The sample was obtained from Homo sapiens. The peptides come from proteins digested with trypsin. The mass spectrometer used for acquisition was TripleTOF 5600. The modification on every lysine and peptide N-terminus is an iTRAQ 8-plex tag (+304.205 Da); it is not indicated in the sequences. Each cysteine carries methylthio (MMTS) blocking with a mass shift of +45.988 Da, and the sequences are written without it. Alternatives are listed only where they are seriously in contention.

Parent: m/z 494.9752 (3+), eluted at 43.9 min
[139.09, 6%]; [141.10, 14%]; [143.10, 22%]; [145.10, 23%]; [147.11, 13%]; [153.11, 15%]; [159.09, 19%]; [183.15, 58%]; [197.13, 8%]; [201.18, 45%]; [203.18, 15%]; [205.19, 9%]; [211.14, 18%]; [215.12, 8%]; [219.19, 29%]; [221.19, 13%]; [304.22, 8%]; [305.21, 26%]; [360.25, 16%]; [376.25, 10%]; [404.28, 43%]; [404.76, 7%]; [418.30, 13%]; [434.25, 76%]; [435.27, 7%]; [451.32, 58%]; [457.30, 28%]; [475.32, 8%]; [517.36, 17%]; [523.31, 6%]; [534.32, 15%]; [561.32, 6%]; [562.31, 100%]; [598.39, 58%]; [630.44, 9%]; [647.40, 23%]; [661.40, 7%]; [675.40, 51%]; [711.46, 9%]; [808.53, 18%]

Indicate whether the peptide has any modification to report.
The answer is no.

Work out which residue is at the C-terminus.
K, that is, lysine.

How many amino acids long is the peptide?
Residue count: 7.

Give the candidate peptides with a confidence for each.
- EQLPIFK	0.99

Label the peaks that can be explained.
562.31 is b2+, 434.25 is b1+, 451.32 is y1+, 183.15 is internal-LP-CO, 598.39 is y2+, 675.40 is b3+, 305.21 is whole tag, 647.40 is a3+, 808.53 is y4+, 211.14 is internal-LP, 534.32 is a2+, 711.46 is y3+, 404.76 is y4++

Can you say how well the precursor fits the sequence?
The m/z calculates to 494.9762, so the error is -2.0 ppm.

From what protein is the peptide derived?
Transcription factor A, mitochondrial (TFAM, Q00059), residues 63 to 69.

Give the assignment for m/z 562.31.
m/z 562.31 corresponds to b2+, i.e. the first 2 residues (EQ), charge 1+.